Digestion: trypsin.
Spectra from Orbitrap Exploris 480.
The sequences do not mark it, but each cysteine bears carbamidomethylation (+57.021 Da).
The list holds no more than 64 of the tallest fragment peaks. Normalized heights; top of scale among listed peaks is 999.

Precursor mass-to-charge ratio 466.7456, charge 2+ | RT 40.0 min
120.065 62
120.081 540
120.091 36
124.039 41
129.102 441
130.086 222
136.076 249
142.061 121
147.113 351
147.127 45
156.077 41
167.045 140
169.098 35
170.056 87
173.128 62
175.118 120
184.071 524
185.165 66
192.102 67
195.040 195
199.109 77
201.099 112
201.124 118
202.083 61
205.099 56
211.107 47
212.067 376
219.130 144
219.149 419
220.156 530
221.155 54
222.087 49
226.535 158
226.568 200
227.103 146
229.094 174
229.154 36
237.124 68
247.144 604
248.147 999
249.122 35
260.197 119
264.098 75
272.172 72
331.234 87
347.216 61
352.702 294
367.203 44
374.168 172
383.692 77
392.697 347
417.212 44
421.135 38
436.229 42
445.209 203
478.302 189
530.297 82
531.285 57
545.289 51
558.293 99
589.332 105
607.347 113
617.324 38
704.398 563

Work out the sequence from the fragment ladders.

For the precursor at m/z 466.7456 in charge state 2+, the neutral mass is 931.477 Da.

The y ladder begins at 19.018 (water plus a proton) and is read from the C-terminus:
y1 147.113: +128.095 = K
y2 260.197: +113.084 = L/I
y3 331.234: +71.037 = A
y4 478.302: +147.068 = F
y5 607.347: +129.045 = E
y6 704.398: +97.051 = P
The gap from the last y ion to the whole peptide (MH+) is 228.09, which corresponds to maybe M + P, or N + N; order not shown

Sequence with mass gaps: <gap 228.09>PEFALK. L = Leu or Ile.

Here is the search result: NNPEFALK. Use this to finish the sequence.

NN accounts for the 228.09 gap (calc. 228.086).
Peptide mass: 931.476 Da (calculated).

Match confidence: 99%
Fragment matches:
y1 +K	147.113
y2 +L	260.197
y3 +A	331.234
y4 +F	478.302
y5 +E	607.347
y6 +P	704.398
y6(2+)	352.702
b2 +NN	229.094
y1-H2O	129.102
y1-NH3	130.086
y5-H2O	589.332
b2-NH3	212.067
a2	201.099
int(PEF)	374.168
int(PEFA)	445.209
int(PEFAL)	558.293
F immonium	120.081